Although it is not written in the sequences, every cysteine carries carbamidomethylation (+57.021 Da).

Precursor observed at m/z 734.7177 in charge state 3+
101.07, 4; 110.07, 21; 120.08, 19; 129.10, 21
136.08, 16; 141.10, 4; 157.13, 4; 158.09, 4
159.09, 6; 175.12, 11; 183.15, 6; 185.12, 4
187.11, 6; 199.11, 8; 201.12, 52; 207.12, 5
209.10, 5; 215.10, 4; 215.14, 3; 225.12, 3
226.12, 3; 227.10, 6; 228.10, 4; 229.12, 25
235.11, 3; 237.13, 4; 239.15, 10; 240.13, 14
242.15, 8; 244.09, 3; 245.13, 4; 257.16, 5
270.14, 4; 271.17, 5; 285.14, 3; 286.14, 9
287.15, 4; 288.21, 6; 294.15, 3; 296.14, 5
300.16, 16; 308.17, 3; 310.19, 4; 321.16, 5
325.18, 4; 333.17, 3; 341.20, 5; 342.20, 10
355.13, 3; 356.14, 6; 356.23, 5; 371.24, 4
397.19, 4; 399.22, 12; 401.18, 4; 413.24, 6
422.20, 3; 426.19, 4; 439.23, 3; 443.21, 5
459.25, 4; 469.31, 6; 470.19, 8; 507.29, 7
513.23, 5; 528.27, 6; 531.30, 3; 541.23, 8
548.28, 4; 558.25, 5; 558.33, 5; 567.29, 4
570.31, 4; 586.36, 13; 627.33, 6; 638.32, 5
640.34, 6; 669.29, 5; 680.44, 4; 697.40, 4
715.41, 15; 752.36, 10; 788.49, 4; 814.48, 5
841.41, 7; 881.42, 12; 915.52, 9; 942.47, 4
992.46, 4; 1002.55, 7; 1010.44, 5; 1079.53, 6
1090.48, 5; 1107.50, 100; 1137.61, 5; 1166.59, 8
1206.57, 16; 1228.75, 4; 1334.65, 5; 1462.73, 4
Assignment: DILADVIQKVPEENAQTYR, probability 0.99
Calculated monoisotopic mass: 2201.1328 Da | Explained intensity: 54% | Cleavages seen: 16 of 18 | Taxon: Oryctolagus cuniculus | Measured neutral mass: 2201.131 Da | Residues whose order the peaks leave open: D1-I2, T17-Y18
Fragment matches:
| m/z | ion |
|---|---|
| 136.08 | Imm-Y |
| 158.09 | y1-NH3 |
| 175.12 | y1 |
| 187.11 | int. DV-CO |
| 199.11 | int. PE-CO |
| 201.12 | a2 |
| 215.10 | int. DV |
| 227.10 | int. PE |
| 229.12 | b2 |
| 242.15 | int. IQ |
| 244.09 | int. EN |
| 257.16 | int. QK |
| 286.14 | int. ADV |
| 300.16 | int. LAD |
| 321.16 | y2-NH3 |
| 342.20 | b3 |
| 356.14 | int. PEE |
| 356.23 | int. QKV |
| 399.22 | int. LADV |
| 413.24 | b4 |
| 422.20 | y3-NH3 |
| 439.23 | y3 |
| 470.19 | int. PEEN |
| 528.27 | b5 |
| 541.23 | int. PEENA |
| 567.29 | y4 |
| 627.33 | b6 |
| 638.32 | y5 |
| 752.36 | y6 |
| 881.42 | y7 |
| 992.46 | y8-H2O |
| 1010.44 | y8 |
| 1090.48 | y9-NH3 |
| 1107.50 | y9 |
| 1206.57 | y10 |
| 1334.65 | y11 |
| 1462.73 | y12 |

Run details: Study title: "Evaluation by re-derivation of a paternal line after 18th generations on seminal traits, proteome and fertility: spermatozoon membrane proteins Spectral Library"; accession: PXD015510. The sample originates from Oryctolagus cuniculus cuniculus. Sample conditions: strain: paternal line R; material: spermatozoa. Digestion was done with trypsin. What were the spectra measured on? TripleTOF 5600.